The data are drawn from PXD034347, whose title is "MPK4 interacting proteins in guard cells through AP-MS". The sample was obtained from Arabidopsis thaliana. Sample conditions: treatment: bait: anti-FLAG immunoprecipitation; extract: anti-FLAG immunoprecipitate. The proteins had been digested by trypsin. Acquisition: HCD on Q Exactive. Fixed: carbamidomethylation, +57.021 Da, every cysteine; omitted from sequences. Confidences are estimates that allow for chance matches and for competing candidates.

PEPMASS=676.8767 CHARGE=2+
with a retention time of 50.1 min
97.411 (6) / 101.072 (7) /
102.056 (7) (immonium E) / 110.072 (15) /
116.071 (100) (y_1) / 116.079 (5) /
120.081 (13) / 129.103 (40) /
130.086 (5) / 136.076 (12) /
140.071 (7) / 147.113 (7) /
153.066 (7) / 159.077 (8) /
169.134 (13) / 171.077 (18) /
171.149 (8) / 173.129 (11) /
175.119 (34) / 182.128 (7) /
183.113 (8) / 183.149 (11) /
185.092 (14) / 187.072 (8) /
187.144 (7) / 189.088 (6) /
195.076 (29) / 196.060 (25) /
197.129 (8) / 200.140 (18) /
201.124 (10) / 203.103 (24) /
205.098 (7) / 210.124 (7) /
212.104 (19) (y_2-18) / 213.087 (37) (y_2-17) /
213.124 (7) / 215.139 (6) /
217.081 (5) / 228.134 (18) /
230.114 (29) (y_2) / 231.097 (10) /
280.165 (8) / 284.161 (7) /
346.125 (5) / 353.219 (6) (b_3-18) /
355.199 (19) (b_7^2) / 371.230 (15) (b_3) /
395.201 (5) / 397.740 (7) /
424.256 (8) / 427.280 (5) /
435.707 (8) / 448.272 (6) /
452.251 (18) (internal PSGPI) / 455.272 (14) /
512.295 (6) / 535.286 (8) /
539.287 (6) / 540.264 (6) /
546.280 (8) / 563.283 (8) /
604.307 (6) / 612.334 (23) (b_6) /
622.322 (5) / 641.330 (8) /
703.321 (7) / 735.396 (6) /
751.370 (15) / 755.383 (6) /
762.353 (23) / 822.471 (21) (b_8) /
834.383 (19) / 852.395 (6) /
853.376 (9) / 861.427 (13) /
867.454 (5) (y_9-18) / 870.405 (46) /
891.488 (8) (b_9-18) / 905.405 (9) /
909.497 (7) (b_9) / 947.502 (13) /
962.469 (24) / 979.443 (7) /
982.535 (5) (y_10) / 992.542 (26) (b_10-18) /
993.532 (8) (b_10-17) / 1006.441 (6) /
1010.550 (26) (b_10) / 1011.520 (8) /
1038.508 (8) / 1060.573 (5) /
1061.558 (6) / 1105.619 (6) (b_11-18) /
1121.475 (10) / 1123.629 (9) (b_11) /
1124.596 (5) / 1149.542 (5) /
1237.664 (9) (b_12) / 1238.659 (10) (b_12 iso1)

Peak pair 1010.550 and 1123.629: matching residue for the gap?
Observed difference: 113.079. Matching residue: leucine or isoleucine (L/I). Residue mass: 113.084.

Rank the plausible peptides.
KLEPSGPISTINP
Certainty: 0.99
Next best: nothing close

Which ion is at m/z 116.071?
The signal at m/z 116.071 is annotated y_1: the last residue (P), charge 1+.

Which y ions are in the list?
y1, y2 and y10.

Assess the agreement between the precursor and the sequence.
The error is +3.0 ppm relative to the theoretical m/z of 676.8746.

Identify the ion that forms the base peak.
That's y_1 at m/z 116.071, in other words the last residue (P), charge 1+.